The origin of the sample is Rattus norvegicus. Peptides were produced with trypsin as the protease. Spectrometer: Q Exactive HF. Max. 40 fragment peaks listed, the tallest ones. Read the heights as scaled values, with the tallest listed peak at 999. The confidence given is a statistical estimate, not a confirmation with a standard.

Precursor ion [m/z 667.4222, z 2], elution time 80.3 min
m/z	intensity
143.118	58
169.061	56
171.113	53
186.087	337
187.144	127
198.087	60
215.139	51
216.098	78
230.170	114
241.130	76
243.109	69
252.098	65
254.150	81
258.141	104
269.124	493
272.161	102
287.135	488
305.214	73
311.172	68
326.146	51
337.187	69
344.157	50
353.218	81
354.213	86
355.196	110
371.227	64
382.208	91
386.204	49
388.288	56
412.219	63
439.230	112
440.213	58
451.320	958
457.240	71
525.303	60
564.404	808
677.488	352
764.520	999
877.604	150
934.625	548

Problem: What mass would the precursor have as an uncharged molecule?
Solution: Taking the proton mass 1.00728 off the m/z and then multiplying by 2 gives 1332.830 Da.

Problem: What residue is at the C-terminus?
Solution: Lysine [K].

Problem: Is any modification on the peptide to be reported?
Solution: Yes, the following: a TMTpro tag on K10.

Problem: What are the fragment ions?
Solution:
internal IG-CO: 143.12
b2-NH3: 169.06
internal IG: 171.11
b2: 186.09
internal TI-CO: 187.14
internal NT-H2O: 198.09
internal TI: 215.14
internal NT: 216.10
internal TIG-H2O: 254.15
b3-H2O: 269.12
internal TIG: 272.16
b3: 287.14
intact tag: 305.21
internal IGIS: 371.23
b4-H2O: 382.21
internal NTIG: 386.20
b5-H2O: 439.23
b5-NH3: 440.21
y1: 451.32
b5: 457.24
y2: 564.40
y3: 677.49
y4: 764.52
y5: 877.60
y6: 934.63

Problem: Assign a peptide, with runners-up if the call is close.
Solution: ANTIGISLIK[TMTpro], 99%

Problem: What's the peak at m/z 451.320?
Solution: Ion y1 is the peak at m/z 451.320: the last residue (K), charge 1+.

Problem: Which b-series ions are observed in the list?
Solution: b2, b3 and b5.